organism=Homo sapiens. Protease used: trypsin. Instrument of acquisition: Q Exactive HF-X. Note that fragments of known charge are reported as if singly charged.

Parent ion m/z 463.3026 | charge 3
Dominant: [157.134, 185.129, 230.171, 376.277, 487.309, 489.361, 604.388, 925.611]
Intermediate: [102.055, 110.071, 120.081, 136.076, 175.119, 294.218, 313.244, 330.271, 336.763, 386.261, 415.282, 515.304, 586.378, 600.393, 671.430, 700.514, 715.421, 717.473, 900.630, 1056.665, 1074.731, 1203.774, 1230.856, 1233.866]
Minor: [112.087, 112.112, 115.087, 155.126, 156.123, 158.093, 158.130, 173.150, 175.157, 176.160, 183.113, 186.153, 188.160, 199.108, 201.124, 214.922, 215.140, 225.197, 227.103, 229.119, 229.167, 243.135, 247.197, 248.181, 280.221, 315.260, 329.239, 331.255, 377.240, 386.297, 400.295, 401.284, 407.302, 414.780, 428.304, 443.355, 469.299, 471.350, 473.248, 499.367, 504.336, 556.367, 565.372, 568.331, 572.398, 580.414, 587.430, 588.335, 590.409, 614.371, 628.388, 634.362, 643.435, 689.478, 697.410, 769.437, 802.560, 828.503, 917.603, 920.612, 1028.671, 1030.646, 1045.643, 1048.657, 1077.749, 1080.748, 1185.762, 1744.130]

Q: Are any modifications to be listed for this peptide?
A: Yes, the peptide bears a TMT 6/10/11-plex tag on K4 and a TMT 6/10/11-plex tag on K8.

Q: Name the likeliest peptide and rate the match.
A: ALEK[TMT6plex]IDLK[TMT6plex] (99%)

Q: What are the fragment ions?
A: 102.055 [imm E] | 157.134 [a2] | 185.129 [b2] | 230.171 [tag ion] | 376.277 [y1] | 471.350 [y2-H2O] | 489.361 [y2] | 586.378 [y3-H2O] | 600.393 [internal-LEK[TMT6plex]] | 604.388 [y3] | 643.435 [a4] | 671.430 [b4] | 715.421 [internal-EK[TMT6plex]ID] | 717.473 [y4] | 1074.731 [y5] | 1185.762 [y6-H2O] | 1203.774 [y6]